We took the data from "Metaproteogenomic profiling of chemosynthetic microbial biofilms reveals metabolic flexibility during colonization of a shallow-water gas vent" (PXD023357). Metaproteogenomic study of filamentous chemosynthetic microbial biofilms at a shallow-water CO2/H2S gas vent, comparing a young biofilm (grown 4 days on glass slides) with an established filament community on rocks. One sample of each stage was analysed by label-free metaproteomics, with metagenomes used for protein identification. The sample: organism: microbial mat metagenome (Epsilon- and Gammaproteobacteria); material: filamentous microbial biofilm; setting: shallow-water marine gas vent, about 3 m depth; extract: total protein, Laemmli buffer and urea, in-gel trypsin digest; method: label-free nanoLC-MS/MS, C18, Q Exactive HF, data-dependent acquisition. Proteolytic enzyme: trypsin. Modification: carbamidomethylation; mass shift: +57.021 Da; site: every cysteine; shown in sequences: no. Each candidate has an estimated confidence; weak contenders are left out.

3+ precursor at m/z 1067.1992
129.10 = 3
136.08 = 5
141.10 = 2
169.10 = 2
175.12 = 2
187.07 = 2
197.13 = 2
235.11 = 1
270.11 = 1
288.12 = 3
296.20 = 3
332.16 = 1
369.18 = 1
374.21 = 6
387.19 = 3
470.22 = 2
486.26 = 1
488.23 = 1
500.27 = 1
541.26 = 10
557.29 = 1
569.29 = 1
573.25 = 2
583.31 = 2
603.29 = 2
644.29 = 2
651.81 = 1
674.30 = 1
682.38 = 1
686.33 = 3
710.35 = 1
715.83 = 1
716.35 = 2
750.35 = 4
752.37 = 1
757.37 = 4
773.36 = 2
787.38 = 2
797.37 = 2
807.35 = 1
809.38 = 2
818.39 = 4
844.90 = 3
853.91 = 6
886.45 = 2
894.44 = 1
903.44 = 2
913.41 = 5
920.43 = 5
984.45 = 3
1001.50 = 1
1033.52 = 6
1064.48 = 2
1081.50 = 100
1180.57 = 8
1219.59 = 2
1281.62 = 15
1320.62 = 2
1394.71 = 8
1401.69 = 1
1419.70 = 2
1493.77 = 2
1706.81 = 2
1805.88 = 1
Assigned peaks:
  136.08 Y immonium
  141.10 int(PA-CO)
  169.10 int(PA)
  175.12 y(1)+
  187.07 int(DA)
  197.13 int(VP)
  235.11 int(AY)
  270.11 int(GET-H2O)
  288.12 int(GET)
  332.16 int(PAY)
  374.21 y(3)+
  387.19 int(GETV)
  486.26 b(4)+
  541.26 y(9)++
  557.29 b(5)+
  603.29 y(5)+
  651.81 b(12)-H2O++
  686.33 b(6)+
  710.35 b(13)++
  750.35 y(6)+
  757.37 b(7)+
  809.38 b(15)-H2O++
  818.39 b(15)++
  844.90 b(16)-H2O++
  853.91 b(16)++
  894.44 b(17)-H2O++
  903.44 b(17)++
  913.41 y(7)+
  920.43 b(8)+
  984.45 y(8)+
  1001.50 b(19)-H2O++
  1033.52 b(9)+
  1064.48 y(9)-NH3+
  1081.50 y(9)+
  1180.57 y(10)+
  1219.59 b(11)+
  1281.62 y(11)+
  1320.62 b(12)+
  1394.71 y(12)+
  1401.69 b(13)-H2O+
  1419.70 b(13)+
  1493.77 y(13)+
  1706.81 b(16)+
  1805.88 b(17)+
Match: LKEDAEAYLGETVTDAVITVPAYFNDAQR
Est. probability: 0.99
Calculated mass: 3198.5721 Da
Share of listed intensity explained: 88%
Bonds covered: 21 of 28
Neutral mass: 3198.576 Da
Residues whose order the peaks leave open: L1-D4, G10-E11, T14-D15, N25-D26, A27-Q28